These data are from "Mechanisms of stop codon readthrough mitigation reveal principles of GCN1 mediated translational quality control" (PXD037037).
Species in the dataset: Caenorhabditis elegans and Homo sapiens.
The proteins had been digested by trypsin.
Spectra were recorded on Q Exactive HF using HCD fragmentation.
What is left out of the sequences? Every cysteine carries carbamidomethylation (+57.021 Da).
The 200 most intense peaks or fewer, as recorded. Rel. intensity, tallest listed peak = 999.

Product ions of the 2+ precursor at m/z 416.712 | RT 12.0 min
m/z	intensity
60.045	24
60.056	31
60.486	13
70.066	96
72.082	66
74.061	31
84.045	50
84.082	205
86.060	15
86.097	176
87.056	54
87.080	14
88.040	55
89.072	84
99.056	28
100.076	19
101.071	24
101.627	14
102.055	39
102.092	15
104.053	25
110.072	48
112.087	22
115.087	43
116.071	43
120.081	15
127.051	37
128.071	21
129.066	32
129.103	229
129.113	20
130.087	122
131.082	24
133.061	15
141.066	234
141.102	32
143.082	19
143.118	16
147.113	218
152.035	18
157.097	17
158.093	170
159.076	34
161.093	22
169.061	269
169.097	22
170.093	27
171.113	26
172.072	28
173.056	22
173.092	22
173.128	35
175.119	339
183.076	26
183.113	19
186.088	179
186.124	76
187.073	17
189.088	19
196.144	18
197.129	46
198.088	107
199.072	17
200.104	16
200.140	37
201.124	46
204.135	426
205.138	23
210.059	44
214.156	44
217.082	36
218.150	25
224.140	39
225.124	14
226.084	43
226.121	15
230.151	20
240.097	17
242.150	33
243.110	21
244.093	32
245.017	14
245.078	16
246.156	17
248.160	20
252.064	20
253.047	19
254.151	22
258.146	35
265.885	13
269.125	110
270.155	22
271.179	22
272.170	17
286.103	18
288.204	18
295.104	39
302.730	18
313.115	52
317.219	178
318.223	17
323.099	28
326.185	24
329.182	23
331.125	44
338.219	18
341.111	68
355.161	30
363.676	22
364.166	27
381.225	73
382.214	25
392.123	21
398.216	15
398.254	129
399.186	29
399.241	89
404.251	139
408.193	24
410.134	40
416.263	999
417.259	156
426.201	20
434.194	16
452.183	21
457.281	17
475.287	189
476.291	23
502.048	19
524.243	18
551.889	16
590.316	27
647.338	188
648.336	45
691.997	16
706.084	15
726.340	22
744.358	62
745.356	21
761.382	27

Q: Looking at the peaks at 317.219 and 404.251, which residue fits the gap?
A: A difference of 87.032 is observed; it matches serine (S), residue mass 87.032.

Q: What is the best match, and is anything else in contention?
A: ANGDASLGK (0.99)

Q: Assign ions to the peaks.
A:
ion	m/z
imm S	60.045
imm K-NH3	84.082
imm L/I	86.097
imm N	87.056
imm D	88.040
y1-H2O	129.103
y1-NH3	130.087
y1	147.113
a2	158.093
b2-NH3	169.061
b2	186.088
y2-H2O	186.124
y2	204.135
y2 M+1	205.138
b3-NH3	226.084
b3	243.110
internal-GDA	244.093
internal-SLG	258.146
y3	317.219
y3 M+1	318.223
internal-ASLG	329.182
internal-GDAS	331.125
b4-NH3	341.111
y4	404.251
y5-H2O	457.281
y5	475.287
y5 M+1	476.291
y6	590.316
y7	647.338
y7 M+1	648.336
y8-NH3	744.358
y8-NH3 M+1	745.356
y8	761.382

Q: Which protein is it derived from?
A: Fructose-bisphosphate aldolase 2 (aldo-2, P46563, Caenorhabditis elegans), residues 337 to 345.

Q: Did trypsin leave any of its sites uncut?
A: The peptide contains none.

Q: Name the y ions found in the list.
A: y1, y2, y3, y4, y5, y6, y7 and y8.